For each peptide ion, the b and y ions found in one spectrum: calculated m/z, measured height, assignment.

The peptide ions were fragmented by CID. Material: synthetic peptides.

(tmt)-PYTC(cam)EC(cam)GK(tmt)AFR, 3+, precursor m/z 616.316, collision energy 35
175.119=30 [y1] / 322.187=80 [y2] / 375.745=100 [y4 2+] / 393.224=50 [y3] / 404.256=130 [y5 2+] /
484.271=999 [y6 2+] / 490.286=170 [b2] / 548.792=70 [y7 2+] / 591.334=230 [b3] / 628.807=100 [y8 2+] /
679.331=290 [y9 2+] / 727.862=709 [b8 2+] / 750.482=70 [y4] / 751.365=160 [b4] / 760.863=150 [y10 2+] /
763.381=909 [b9 2+] / 807.504=40 [y5] / 836.915=949 [b10 2+] / 880.407=460 [b5] / 967.534=70 [y6] /
1040.438=50 [b6] / 1096.577=20 [y7] / 1097.459=30 [b7] / 1256.608=20 [y8] / 1357.655=30 [y9] /
1520.719=20 [y10]

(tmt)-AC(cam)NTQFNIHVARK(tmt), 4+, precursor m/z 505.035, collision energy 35
280.519=20 [y5 3+] / 301.207=30 [b1] / 302.211=20 [y3 2+] / 318.213=20 [y6 3+] / 351.745=40 [y4 2+] /
356.228=20 [y7 3+] / 376.276=110 [y1] / 405.250=120 [y8 3+] / 420.274=150 [y5 2+] / 447.937=90 [y9 3+] /
461.238=80 [b2] / 476.816=200 [y6 2+] / 481.619=160 [y10 3+] / 519.633=20 [y11 3+] / 532.377=20 [y2] /
533.838=270 [y7 2+] / 547.954=30 [b12 3+] / 572.977=40 [y12 3+] / 575.281=150 [b3] / 603.414=30 [y3] /
607.372=999 [y8 2+] / 658.324=30 [b9 2+] / 671.401=170 [y9 2+] / 676.329=70 [b4] / 707.859=20 [b10 2+] /
721.925=30 [y10 2+] / 804.387=50 [b5]

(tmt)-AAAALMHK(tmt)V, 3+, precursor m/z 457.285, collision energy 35
301.207=103 [b1] / 306.705=769 [y3 2+] / 372.244=615 [b2] / 428.767=154 [y5 2+] / 443.282=256 [b3] /
475.344=973 [y2] / 499.805=128 [y7 2+] / 514.319=487 [b4] / 535.323=51 [y8 2+] / 612.403=666 [y3] /
626.884=205 [b8 2+] / 627.403=999 [b5] / 743.444=128 [y4] / 758.443=769 [b6]

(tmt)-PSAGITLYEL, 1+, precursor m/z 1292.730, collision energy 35
414.255=50 [b2] / 485.292=90 [b3] / 542.314=180 [b4] / 655.398=340 [b5] / 756.445=370 [b6] /
869.529=490 [b7] / 1032.593=679 [b8] / 1161.635=999 [b9]

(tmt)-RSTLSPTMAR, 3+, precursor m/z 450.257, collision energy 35
175.119=430 [y1] / 193.639=180 [b1 2+] / 237.155=90 [b2 2+] / 246.156=120 [y2] / 287.679=120 [b3 2+] /
288.152=410 [y5 2+] / 331.668=100 [y6 2+] / 344.221=210 [b4 2+] / 377.197=250 [y3] / 386.271=260 [b1] /
387.737=470 [b5 2+] / 436.264=749 [b6 2+] / 438.734=619 [y8 2+] / 473.303=170 [b2] / 478.244=440 [y4] /
482.250=20 [y9 2+] / 486.787=529 [b7 2+] / 552.308=739 [b8 2+] / 574.351=210 [b3] / 575.297=999 [y5] /
587.826=539 [b9 2+] / 662.329=290 [y6] / 687.435=60 [b4] / 774.467=40 [b5] / 775.413=90 [y7] /
876.461=70 [y8] / 963.493=30 [y9] / 972.568=40 [b7]

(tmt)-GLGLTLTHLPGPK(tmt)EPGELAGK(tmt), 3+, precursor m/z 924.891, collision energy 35
376.276=78 [y1] / 400.276=20 [b2] / 433.297=59 [y2] / 504.334=20 [y3] / 511.813=20 [b8 2+] /
568.355=59 [b9 2+] / 570.381=59 [b4] / 617.418=59 [y4] / 645.393=39 [b11 2+] / 671.429=78 [b5] /
693.922=39 [y9 2+] / 742.448=157 [y10 2+] / 746.461=59 [y5] / 770.959=59 [y11 2+] / 784.513=78 [b6] /
803.482=20 [y6] / 819.485=999 [y12 2+] / 872.548=196 [b13 2+] / 876.027=255 [y13 2+] / 885.561=176 [b7] /
900.535=255 [y7] / 937.069=137 [b14 2+] / 944.556=78 [y14 2+] / 995.080=59 [y15 2+] / 1014.106=39 [b16 2+] /
1022.620=255 [b8] / 1029.578=59 [y8] / 1051.622=78 [y16 2+] / 1078.628=78 [b17 2+] / 1102.146=39 [y17 2+] /
1135.170=59 [b18 2+] / 1135.704=431 [b9] / 1170.688=59 [b19 2+] / 1187.199=39 [y19 2+] / 1199.199=39 [b20 2+] /
1289.778=59 [b11] / 1483.888=39 [y10] / 1540.910=20 [y11] / 1637.963=137 [y12]